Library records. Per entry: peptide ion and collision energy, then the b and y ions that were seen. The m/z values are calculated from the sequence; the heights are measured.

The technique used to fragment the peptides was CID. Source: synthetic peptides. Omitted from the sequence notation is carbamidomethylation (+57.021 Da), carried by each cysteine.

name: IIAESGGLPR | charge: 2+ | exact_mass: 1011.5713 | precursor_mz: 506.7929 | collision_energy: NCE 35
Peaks
175.119/13 = y1+
227.175/323 = b2+
250.153/1 = y5++
272.172/221 = y2+
293.669/2 = y6++
298.213/78 = b3+
358.190/3 = y7++
385.256/70 = y3+
393.709/50 = y8++
427.255/118 = b4+
442.277/85 = y4+
450.251/45 = y9++
499.299/194 = y5+
514.287/45 = b5+
571.309/39 = b6+
586.331/292 = y6+
628.330/28 = b7+
715.373/182 = y7+
741.414/148 = b8+
786.410/999 = y8+
838.467/8 = b9+
899.495/27 = y9+

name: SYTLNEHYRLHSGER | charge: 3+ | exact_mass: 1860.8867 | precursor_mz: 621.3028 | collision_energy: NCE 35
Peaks
175.119/10 = y1+
181.095/2 = y3++
251.103/57 = b2+
293.141/10 = y5++
304.162/3 = y2+
349.683/7 = y6++
352.150/57 = b3+
361.183/13 = y3+
423.193/10 = b7++
427.733/92 = y7++
448.215/69 = y4+
465.234/8 = b4+
504.725/73 = b8++
509.265/121 = y8++
577.794/222 = y9++
579.277/60 = b5+
582.775/56 = b9++
585.274/85 = y5+
639.317/20 = b10++
642.316/131 = y10++
698.358/40 = y6+
699.337/460 = y11++
707.847/30 = b11++
708.320/41 = b6+
751.363/22 = b12++
755.879/436 = y12++
779.873/11 = b13++
806.403/999 = y13++
844.395/178 = b14++
845.379/91 = b7+
854.459/59 = y7+
887.935/11 = y14++
1008.442/17 = b8+
1017.522/10 = y8+
1154.581/1 = y9+
1164.543/3 = b9+
1277.627/4 = b10+
1283.624/1 = y10+

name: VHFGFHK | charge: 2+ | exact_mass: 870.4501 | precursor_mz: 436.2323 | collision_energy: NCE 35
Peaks
147.113/31 = y1+
221.116/11 = b4++
237.135/695 = b2+
284.172/18 = y2+
363.180/27 = b6++
384.203/146 = b3+
386.698/459 = y6++
431.240/4 = y3+
441.224/3 = b4+
488.262/158 = y4+
588.293/23 = b5+
635.330/999 = y5+
725.352/154 = b6+
772.389/15 = y6+

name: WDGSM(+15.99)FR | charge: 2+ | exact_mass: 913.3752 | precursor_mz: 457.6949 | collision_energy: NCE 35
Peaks
175.119/62 = y1+
278.631/11 = y4++
302.114/397 = b2+
307.142/5 = y5++
322.187/145 = y2+
359.135/26 = b3+
364.655/1 = y6++
446.167/18 = b4+
469.223/94 = y3+
556.255/82 = y4+
593.202/18 = b5+
613.276/999 = y5+
728.303/264 = y6+
740.271/11 = b6+

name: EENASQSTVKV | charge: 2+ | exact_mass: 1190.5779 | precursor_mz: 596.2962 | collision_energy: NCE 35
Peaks
246.181/756 = y2+
259.092/84 = b2+
331.198/1 = y6++
345.250/145 = y3+
373.135/32 = b3+
410.232/7 = y8++
444.173/89 = b4+
446.297/235 = y4+
467.254/140 = y9++
531.205/50 = b5+
531.775/35 = y10++
533.329/559 = y5+
537.757/177 = b10++
659.263/79 = b6+
661.388/285 = y6+
746.295/33 = b7+
748.420/999 = y7+
819.457/200 = y8+
847.343/39 = b8+
933.500/304 = y9+
946.411/441 = b9+
1062.543/1 = y10+
1074.506/19 = b10+

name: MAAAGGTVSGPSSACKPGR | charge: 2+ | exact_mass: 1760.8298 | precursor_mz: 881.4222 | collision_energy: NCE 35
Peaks
274.122/33 = b3+
329.193/267 = y3+
345.159/22 = b4+
402.181/6 = b5+
457.288/77 = y4+
459.202/14 = b6+
480.240/8 = y9++
508.751/15 = y10++
552.267/36 = y11++
560.250/24 = b7+
601.801/40 = y12++
617.319/125 = y5+
652.325/46 = y13++
659.318/32 = b8+
680.836/77 = y14++
688.356/122 = y6+
709.346/215 = y15++
717.329/8 = b16++
744.865/237 = y16++
746.350/44 = b9+
775.388/124 = y7+
780.383/341 = y17++
794.366/3 = b18++
803.372/30 = b10+
815.902/94 = y18++
900.424/4 = b11+
959.473/407 = y9+
987.456/15 = b12+
1016.494/699 = y10+
1074.488/13 = b13+
1103.526/999 = y11+
1145.526/28 = b14+
1202.595/280 = y12+
1303.642/92 = y13+
1305.556/28 = b15+
1360.664/79 = y14+
1417.685/173 = y15+
1433.651/162 = b16+
1488.722/36 = y16+
1530.704/7 = b17+
1559.760/9 = y17+
1587.725/19 = b18+

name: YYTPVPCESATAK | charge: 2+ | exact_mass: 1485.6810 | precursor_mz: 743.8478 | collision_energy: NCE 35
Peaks
218.150/1 = y2+
303.658/1 = y6++
319.198/6 = y3+
327.134/150 = b2+
390.235/5 = y4+
428.182/322 = b3+
432.200/115 = y8++
477.267/16 = y5+
481.734/27 = y9++
525.234/6 = b4+
530.261/270 = y10++
580.784/746 = y11++
606.309/188 = y6+
624.303/230 = b5+
662.316/15 = y12++
721.356/21 = b6+
766.340/12 = y7+
863.393/924 = y8+
881.386/4 = b7+
962.461/59 = y9+
1010.429/11 = b8+
1059.514/999 = y10+
1097.461/3 = b9+
1160.562/231 = y11+
1168.498/5 = b10+
1269.546/6 = b11+
1323.625/5 = y12+
1340.583/8 = b12+

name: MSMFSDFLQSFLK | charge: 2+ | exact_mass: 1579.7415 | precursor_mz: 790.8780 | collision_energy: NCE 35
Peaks
260.197/133 = y2+
350.120/96 = b3+
368.224/35 = y6++
407.265/94 = y3+
441.758/35 = y7++
494.297/706 = y4+
497.189/343 = b4+
499.271/25 = y8++
584.221/158 = b5+
616.322/101 = y10++
622.356/361 = y5+
681.842/527 = y11++
699.248/79 = b6+
725.358/153 = y12++
735.440/660 = y6+
846.316/96 = b7+
882.508/230 = y7+
959.400/243 = b8+
997.535/474 = y8+
1084.567/999 = y9+
1087.459/250 = b9+
1174.491/79 = b10+
1231.636/604 = y10+
1321.559/99 = b11+
1362.676/60 = y11+
1434.643/308 = b12+
1449.708/40 = y12+

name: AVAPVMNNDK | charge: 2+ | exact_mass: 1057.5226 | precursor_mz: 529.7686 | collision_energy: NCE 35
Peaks
171.113/126 = b2+
242.150/187 = b3+
262.140/5 = y2+
311.137/3 = y5++
339.203/7 = b4+
360.671/7 = y6++
376.183/11 = y3+
409.197/901 = y7++
438.271/32 = b5+
444.716/999 = y8++
490.226/45 = y4+
494.250/32 = y9++
569.312/25 = b6+
621.266/60 = y5+
683.354/6 = b7+
720.334/27 = y6+
797.397/6 = b8+
817.387/771 = y7+
888.424/279 = y8+
912.424/13 = b9+
987.493/1 = y9+